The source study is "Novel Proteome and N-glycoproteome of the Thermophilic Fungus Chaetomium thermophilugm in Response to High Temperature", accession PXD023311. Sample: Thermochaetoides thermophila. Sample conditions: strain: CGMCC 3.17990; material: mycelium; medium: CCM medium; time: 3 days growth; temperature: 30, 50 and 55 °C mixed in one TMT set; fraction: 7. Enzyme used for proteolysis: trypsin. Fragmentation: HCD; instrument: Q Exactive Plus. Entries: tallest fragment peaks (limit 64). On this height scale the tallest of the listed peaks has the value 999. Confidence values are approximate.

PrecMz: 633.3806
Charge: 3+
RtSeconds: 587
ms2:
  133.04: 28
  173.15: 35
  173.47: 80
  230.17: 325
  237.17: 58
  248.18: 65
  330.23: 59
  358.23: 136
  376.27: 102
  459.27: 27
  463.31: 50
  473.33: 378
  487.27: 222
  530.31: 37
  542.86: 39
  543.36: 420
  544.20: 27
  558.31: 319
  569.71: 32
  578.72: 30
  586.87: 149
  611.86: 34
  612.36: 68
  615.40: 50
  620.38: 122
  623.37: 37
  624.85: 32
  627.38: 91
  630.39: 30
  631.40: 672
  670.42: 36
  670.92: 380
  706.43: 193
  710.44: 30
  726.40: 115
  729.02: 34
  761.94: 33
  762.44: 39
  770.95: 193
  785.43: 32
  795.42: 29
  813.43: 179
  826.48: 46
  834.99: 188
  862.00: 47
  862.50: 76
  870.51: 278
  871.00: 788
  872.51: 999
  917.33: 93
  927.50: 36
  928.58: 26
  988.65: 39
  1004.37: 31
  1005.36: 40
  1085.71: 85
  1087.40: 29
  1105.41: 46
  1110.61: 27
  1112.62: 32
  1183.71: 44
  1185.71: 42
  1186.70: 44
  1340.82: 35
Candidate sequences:
- (tmt)-QEAPASPK(tmt)PASK(tmt), 99%
Modifications: a TMT 6/10/11-plex tag on the N-terminus, a TMT 6/10/11-plex tag on K8 and a TMT 6/10/11-plex tag on K12
Share of listed intensity explained: 49%
Bonds covered: 9 of 11
Source protein: dihydrolipoyllysine-residue succinyltransferase (CTHT_0048180, G0SAX9)
Organism: Chaetomium thermophilum
Residues the ladder does not order: P4-A5, P9-A10
Annotation: y1+ +K(tmt) (376.27), y2+ +S (463.31), y4+ +PA (631.40), y5+ +K(tmt) (988.65), y6+ +P (1085.71), y6++ (543.36), y7++ +S (586.87), y9+ +PA (1340.82), y9++ (670.92), y10++ +A (706.43), y11++ +E (770.95), b1+ +(tmt)-Q (358.23), b2+ +E (487.27), b3+ +A (558.31), b5+ +PA (726.40), b6+ +S (813.43), y11-NH3++ (762.44), b6-H2O+ (795.42), a1+ (330.23), a2+ (459.27), a3+ (530.31), a6+ (785.43), p-H2O+++ (627.38), internal PASPK(tmt) (710.44), tag ion (230.17)